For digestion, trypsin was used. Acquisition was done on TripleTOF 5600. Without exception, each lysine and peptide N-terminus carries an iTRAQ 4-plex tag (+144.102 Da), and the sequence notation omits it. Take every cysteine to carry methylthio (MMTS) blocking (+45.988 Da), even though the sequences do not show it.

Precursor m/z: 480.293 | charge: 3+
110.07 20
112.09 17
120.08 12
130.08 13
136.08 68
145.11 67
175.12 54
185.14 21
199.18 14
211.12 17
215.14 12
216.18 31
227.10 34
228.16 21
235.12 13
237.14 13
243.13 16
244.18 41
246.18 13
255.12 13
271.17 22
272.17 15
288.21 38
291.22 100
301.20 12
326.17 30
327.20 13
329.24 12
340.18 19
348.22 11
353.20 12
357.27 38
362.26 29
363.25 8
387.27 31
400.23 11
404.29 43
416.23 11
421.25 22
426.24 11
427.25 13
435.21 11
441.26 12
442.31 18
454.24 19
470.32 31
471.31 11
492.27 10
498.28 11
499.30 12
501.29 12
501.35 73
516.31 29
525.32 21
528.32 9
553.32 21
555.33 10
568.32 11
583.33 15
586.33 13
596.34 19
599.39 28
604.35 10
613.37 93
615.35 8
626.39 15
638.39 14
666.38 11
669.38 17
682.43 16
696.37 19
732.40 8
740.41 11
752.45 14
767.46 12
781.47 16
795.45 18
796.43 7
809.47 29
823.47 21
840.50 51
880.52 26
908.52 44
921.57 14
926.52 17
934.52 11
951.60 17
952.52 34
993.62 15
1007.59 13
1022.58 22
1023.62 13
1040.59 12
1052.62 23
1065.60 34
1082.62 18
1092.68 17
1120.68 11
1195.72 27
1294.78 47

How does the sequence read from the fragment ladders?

Neutral mass 1437.857 Da (precursor m/z 480.293, 3+).

y ions read from the C-terminal end; the starting point is water plus a proton (19.018):
y1 175.12: +156.10 = R
y2 288.21: +113.09 = L/I
y3 387.27: +99.06 = V
y4 516.31: +129.04 = E
y5 613.37: +97.06 = P
y7 840.50: +227.13 = a mass that would fit A + R, or L/I + N, or Q + V
y9 1082.62: +242.12 = a mass that would fit E + L/I, or N + Q
y10 1195.72: +113.10 = L/I
What is left from the last y ion to MH+: 243.14 = V with the terminal +144.10

b series from the N-terminal end, starting value H+ (1.007):
b1 244.18: +243.17 = V with the terminal +144.10
b2 357.27: +113.09 = L/I
b4 599.39: +242.12 = a mass that would fit E + L/I, or N + Q
b(n) 1052.62: +453.23 = a gap, not read here
Subtract the last b ion from the whole peptide (MH+, less water): 368.23 = a gap, not read here

These singly charged ions give only part of the sequence: VL[242.12][227.13]PEVLR. I and L are not distinguished.

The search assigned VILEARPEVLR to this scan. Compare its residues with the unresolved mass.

242.12: LE, 242.127 by calculation
227.13: AR, 227.138 by calculation
Total: 1437.879 Da calculated, 1437.857 Da from the precursor.

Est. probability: 99%
Peak assignments: 145.11 (intact tag), 175.12 (y1), 216.18 (a1), 244.18 (b1), 271.17 (y2-NH3), 288.21 (y2), 326.17 (int(PEV)), 357.27 (b2), 387.27 (y3), 427.25 (int(ILEA)), 454.24 (int(EARP)), 516.31 (y4), 596.34 (y5-NH3), 599.39 (b4), 613.37 (y5), 752.45 (y6-NH3), 823.47 (y7-NH3), 840.50 (y7), 952.52 (y8-NH3), 1052.62 (b8), 1065.60 (y9-NH3), 1082.62 (y9), 1195.72 (y10)